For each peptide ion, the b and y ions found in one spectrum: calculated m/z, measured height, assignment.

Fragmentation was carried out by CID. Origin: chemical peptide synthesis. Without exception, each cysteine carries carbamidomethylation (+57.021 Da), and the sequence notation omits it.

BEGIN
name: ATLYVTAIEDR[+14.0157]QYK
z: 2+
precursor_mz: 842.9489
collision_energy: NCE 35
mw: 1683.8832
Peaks
286.1761 <2> b3
310.1761 <2> y2
449.2395 <4> b4
483.2562 <2> y7++
548.3079 <5> b5
569.2986 <4> y9++
608.3515 <31> y4
618.8328 <10> y10++
624.3351 <1> b11++
649.3555 <1> b6
688.3644 <1> b12++
700.3644 <12> y11++
720.3926 <9> b7
723.3784 <10> y5
756.9065 <9> y12++
769.8961 <14> b13++
807.4303 <5> y13++
833.4767 <100> b8
852.4210 <10> y6
962.5193 <2> b9
965.5051 <19> y7
1036.5422 <15> y8
1077.5463 <6> b10
1137.5898 <36> y9
1236.6583 <10> y10
1247.6631 <4> b11
1375.7216 <7> b12
1399.7216 <4> y11
1538.7849 <4> b13
END

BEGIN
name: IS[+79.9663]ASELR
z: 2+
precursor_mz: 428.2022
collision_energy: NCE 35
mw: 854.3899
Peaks
175.1190 <11> y1
281.0897 <26> b2
288.2030 <100> y2
352.1268 <4> b3
371.6602 <18> y6++
417.2456 <9> y3
504.2776 <26> y4
568.2014 <23> b5
575.3148 <61> y5
681.2855 <3> b6
742.3131 <35> y6
END

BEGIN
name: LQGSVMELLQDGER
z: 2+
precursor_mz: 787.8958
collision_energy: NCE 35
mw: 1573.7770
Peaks
242.1499 <7> b2
299.1714 <2> b3
304.1616 <4> y2
361.1830 <30> y3
386.2034 <4> b4
476.2100 <38> y4
480.2433 <2> y8++
485.2718 <7> b5
545.7635 <2> y9++
595.2977 <2> y10++
604.2686 <79> y5
616.3123 <10> b6
638.8137 <7> y11++
667.3245 <6> y12++
717.3526 <81> y6
731.3538 <20> y13++
745.3549 <17> b7
830.4366 <64> y7
858.4390 <21> b8
959.4792 <56> y8
971.5230 <25> b9
1090.5198 <100> y9
1099.5817 <23> b10
1189.5881 <20> y10
1214.6085 <22> b11
1271.6300 <1> b12
1276.6201 <11> y11
1333.6416 <88> y12
1400.6726 <9> b13
END

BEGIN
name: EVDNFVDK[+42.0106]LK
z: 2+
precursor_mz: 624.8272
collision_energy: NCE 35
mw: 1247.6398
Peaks
229.1183 <5> b2
260.1969 <17> y2
344.1452 <2> b3
396.2367 <3> y6++
430.3024 <19> y3
453.2582 <6> y7++
458.1881 <5> b4
495.2324 <3> b8++
510.7717 <24> y8++
545.3293 <96> y4
551.7744 <4> b9++
560.3058 <15> y9++
605.2566 <17> b5
644.3978 <100> y5
704.3250 <7> b6
791.4662 <31> y6
819.3519 <5> b7
905.5091 <10> y7
989.4575 <11> b8
1020.5360 <29> y8
1102.5415 <23> b9
1119.6045 <9> y9
END

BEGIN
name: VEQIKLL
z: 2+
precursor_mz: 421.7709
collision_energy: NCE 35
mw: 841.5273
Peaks
132.1019 <6> y1
229.1183 <57> b2
245.1860 <10> y2
307.7154 <6> y5++
356.2236 <5> b6++
357.1768 <18> b3
372.2367 <5> y6++
373.2809 <14> y3
470.2609 <11> b4
486.3650 <24> y4
598.3559 <11> b5
614.4236 <100> y5
711.4399 <25> b6
743.4662 <7> y6
END

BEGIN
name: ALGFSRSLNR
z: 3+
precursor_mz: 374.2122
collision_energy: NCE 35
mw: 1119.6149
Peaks
185.1284 <12> b2
366.7092 <2> y6++
440.2434 <3> y7++
468.7541 <100> y8++
525.2961 <3> y9++
END

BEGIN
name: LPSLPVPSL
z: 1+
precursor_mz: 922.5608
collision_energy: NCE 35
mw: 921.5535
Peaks
298.1761 <6> b3
316.1867 <40> y3
411.2602 <8> b4
415.2551 <1> y4
508.3130 <4> b5
512.3079 <40> y5
607.3813 <100> b6
625.3920 <9> y6
704.4341 <2> b7
712.4240 <2> y7
791.4662 <18> b8
809.4767 <11> y8
END

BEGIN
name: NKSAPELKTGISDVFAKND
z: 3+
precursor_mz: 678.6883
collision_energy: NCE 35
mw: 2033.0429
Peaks
243.1452 <5> b2
248.0877 <4> y2
314.1585 <2> b6++
330.1772 <3> b3
347.1819 <2> y6++
376.1827 <5> y3
401.2143 <9> b4
434.7480 <2> b8++
447.2198 <5> y4
448.2114 <1> y8++
485.2718 <3> b9++
498.2671 <2> b5
504.7535 <2> y9++
513.7825 <4> b10++
533.2642 <1> y10++
570.3246 <7> b11++
583.7880 <4> y11++
594.2882 <11> y5
613.8406 <23> b12++
627.3097 <13> b6
647.8355 <11> y12++
671.3541 <5> b13++
693.3566 <8> y6
704.3776 <25> y13++
720.8883 <8> b14++
740.3937 <9> b7
768.8989 <2> y14++
794.4225 <11> b15++
808.3835 <9> y7
817.4252 <44> y15++
829.9410 <28> b16++
852.9438 <26> y16++
868.4887 <7> b8
893.9885 <27> b17++
895.4156 <22> y8
896.4598 <100> y17++
951.0100 <1> b18++
960.5073 <2> y18++
1008.4996 <2> y9
1065.5211 <5> y10
1166.5688 <5> y11
END